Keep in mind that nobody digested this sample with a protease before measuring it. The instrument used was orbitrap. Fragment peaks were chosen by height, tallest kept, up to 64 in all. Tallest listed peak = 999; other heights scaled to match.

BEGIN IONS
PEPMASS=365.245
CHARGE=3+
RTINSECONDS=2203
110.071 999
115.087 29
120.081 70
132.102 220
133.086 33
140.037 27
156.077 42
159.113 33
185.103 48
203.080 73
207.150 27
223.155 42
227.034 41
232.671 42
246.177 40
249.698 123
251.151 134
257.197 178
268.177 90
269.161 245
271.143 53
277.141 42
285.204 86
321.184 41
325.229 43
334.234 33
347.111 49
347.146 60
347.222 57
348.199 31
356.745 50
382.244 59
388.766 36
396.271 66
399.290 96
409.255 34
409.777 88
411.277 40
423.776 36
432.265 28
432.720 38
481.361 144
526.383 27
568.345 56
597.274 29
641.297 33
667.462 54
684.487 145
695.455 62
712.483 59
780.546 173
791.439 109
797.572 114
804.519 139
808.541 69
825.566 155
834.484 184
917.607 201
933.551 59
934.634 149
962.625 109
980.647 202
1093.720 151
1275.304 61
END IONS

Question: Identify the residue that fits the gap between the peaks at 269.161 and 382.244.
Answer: The separation is 113.083, consistent with leucine or isoleucine (L/I) at residue mass 113.084.

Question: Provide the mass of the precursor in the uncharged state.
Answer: A neutral mass of 1092.713 Da follows from (m/z − 1.00728) × 3.

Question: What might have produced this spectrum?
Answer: KRKLSVLHI
Est. probability: 99%
Could also be: -

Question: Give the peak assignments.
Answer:
132.102 → y1
269.161 → y2
382.244 → y3
568.345 → y5
285.204 → b2
207.150 → b3^2+
526.383 → b4
712.483 → b6
356.745 → b6^2+
825.566 → b7
962.625 → b8
251.151 → y2-18
268.177 → b2-17
396.271 → b3-17
695.455 → b6-17
808.541 → b7-17
684.487 → a6
797.572 → a7
934.634 → a8
1093.720 → p
110.071 → Imm-H

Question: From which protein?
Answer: Protein FAM118B (FAM118B, Q9BPY3), residues 197 to 205.

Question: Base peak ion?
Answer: That peak, m/z 110.071, is Imm-H: the immonium ion of histidine.

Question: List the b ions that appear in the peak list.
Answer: b2, b3, b4, b6, b7 and b8.

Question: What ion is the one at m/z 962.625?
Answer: m/z 962.625 = b8; the first 8 residues (KRKLSVLH), charge 1+.